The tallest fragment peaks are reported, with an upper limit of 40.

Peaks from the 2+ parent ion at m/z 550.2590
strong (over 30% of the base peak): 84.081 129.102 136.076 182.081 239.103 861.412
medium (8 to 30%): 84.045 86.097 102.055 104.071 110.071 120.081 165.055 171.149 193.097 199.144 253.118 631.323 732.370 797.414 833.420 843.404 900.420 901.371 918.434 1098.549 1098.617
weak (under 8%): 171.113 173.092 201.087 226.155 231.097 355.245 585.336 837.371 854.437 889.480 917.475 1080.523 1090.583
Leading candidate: VVREM(ox)TEGY
Assignment confidence: 99%
PTMs: oxidation on M5 | Monoisotopic mass: 1098.5016 Da | Precursor mass error: +1.7 ppm | Matched intensity: 57% | Species: Homo sapiens | Precursor neutral mass: 1098.503 Da | Order taken from the database: E4-M5
Ions assigned: 84.05: imm. E-H2O, 102.06: imm. E, 136.08: imm. Y, 171.15: a2, 182.08: y1, 199.14: b2, 231.10: TE internal, 239.10: y2, 355.25: b3, 631.32: b5, 732.37: b6, 797.41: b7-CH4SO, 833.42: a7, 837.37: y7-CH4SO, 843.40: b7-H2O, 854.44: b8-CH4SO, 861.41: b7, 900.42: b8-H2O, 901.37: y7, 918.43: b8

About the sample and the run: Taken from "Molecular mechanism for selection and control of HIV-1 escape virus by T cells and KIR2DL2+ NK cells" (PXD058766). Species listed for the study: Homo sapiens and Human immunodeficiency virus 1. Recorded for this sample: strain: CD4.221-C*12:02; material: B lymphoblastoid cells; treatment: HIV-1 NL4-3 PolV472A infection; genotype: virus Pol V472A mutant; time: 3 days post infection; extract: HLA class I peptides (W6/32 immunoprecipitation); fraction: odd fraction pool. Note that the peptides were measured with no protease digestion. Instrument used: Q Exactive HF.